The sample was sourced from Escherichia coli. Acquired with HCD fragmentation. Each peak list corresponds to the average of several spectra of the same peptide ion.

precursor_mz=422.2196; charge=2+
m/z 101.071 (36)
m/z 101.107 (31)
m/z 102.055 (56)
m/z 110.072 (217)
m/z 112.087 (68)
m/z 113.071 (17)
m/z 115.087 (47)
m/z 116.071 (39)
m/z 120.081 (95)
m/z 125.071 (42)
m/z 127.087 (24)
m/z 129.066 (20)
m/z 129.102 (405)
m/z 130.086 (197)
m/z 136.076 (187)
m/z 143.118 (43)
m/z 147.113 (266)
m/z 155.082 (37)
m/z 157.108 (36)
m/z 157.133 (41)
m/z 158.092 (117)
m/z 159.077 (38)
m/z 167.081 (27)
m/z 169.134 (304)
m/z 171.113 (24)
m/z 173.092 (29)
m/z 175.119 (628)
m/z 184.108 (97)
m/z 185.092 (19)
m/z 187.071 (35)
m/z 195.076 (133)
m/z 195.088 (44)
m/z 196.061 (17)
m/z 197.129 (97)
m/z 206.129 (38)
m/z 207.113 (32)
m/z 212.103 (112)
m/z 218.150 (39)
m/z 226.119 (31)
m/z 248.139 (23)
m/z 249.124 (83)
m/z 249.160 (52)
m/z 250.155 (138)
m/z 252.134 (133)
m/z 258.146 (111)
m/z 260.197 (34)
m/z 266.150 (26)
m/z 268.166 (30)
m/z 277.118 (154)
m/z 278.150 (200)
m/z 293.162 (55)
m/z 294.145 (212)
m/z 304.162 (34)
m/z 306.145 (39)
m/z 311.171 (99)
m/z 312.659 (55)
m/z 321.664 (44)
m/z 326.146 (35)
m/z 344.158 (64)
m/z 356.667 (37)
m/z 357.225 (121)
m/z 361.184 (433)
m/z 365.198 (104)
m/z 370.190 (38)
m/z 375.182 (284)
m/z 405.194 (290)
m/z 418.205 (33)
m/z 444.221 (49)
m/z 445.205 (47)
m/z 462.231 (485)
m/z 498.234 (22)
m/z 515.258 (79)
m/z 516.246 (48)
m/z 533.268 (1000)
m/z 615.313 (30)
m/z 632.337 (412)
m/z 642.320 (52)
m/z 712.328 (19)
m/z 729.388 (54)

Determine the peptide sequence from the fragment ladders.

Neutral precursor mass: 842.425 Da, from m/z 422.2196 at charge 2+.

y series | from C-terminus | start H2O + H+ (19.018):
y1 175.119: +156.101 = R
y2 304.162: +129.043 = E
y3 361.184: +57.022 = G
y4 462.231: +101.047 = T
y5 533.268: +71.037 = A
y6 632.337: +99.069 = V
y7 729.388: +97.051 = P
MH+ - last y ion: 114.04 = N

Beginning at a proton (1.007), read the b ions from the N-terminus:
b2 212.103: +211.096 = maybe N + P; order not shown
b3 311.171: +99.068 = V

The peptide in the match is NPVATGER, at 842.425 Da by calculation.

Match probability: 0.99
Peak labels: imm. E (102.06) | imm. R-NH3 (112.09) | int VA-CO (143.12) | int AT-H2O (155.08) | y1-H2O (157.11) | y1-NH3 (158.09) | int TG (159.08) | int PV-CO (169.13) | int VA (171.11) | int AT (173.09) | y1 (175.12) | a2 (184.11) | int GE (187.07) | b2-NH3 (195.08) | int PV (197.13) | b2 (212.10) | int PVA (268.17) | b3-H2O (293.16) | b3-NH3 (294.15) | y2 (304.16) | b3 (311.17) | y3-NH3 (344.16) | y3 (361.18) | y7++ (365.20) | y4-H2O (444.22) | y4-NH3 (445.21) | y4 (462.23) | y5-H2O (515.26) | y5-NH3 (516.25) | y5 (533.27) | y6-NH3 (615.31) | y6 (632.34) | y7 (729.39)